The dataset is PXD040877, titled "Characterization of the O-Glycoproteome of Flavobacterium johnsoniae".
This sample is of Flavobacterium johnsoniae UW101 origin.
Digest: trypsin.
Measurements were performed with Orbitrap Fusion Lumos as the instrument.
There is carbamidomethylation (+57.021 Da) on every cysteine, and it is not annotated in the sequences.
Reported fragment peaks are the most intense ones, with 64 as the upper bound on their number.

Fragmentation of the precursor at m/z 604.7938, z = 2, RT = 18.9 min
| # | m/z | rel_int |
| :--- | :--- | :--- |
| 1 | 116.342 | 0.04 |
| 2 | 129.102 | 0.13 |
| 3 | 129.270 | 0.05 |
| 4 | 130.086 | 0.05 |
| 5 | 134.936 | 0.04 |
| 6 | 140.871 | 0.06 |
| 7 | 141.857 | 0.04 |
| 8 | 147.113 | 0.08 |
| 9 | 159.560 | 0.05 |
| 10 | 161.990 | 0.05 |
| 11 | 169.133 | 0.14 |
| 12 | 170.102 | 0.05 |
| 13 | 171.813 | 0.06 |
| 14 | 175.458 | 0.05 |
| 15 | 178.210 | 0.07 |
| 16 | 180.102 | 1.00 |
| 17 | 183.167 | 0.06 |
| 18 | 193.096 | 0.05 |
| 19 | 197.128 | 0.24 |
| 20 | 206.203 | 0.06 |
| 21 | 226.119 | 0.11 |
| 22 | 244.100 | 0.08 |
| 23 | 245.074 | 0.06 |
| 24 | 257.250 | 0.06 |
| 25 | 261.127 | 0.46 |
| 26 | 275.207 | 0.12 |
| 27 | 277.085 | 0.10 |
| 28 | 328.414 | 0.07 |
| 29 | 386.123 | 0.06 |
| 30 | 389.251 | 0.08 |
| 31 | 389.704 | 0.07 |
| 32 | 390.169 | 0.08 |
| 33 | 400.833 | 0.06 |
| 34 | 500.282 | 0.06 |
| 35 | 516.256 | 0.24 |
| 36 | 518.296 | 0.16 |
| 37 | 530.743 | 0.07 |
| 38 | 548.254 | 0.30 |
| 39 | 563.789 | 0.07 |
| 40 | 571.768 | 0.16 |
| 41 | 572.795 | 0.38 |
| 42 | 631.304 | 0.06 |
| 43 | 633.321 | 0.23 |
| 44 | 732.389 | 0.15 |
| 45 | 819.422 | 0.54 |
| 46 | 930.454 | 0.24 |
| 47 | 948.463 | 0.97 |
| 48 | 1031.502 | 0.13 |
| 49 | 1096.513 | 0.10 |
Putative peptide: LM[+15.9949]ESVDENKK [99%]
Modified residues: oxidation on M2; Molecular formula: C49H85N13O20S; Share of listed intensity explained: 62%; Backbone bonds with an ion: 9 of 9; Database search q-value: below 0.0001; From protein: Transcriptional regulator, XRE family (Fjoh_3720, A5FDI5); Organism: Flavobacterium johnsoniae; Observed mass: 1207.573 Da
Assigned peaks:
y1: 147.113
y2: 275.207
y3: 389.251
y4: 518.296
y5: 633.321
y6: 732.389
y7: 819.422
y8: 948.463
y9^2+: 548.254
b2: 261.127
b3: 390.169
y1-18: 129.102
y1-17: 130.086
y4-18: 500.282
y8-18: 930.454
y9-64: 1031.502
y9-64^2+: 516.256
b2-64: 197.128
precursor-64^2+: 572.795
M[+15.9949]E internal: 277.085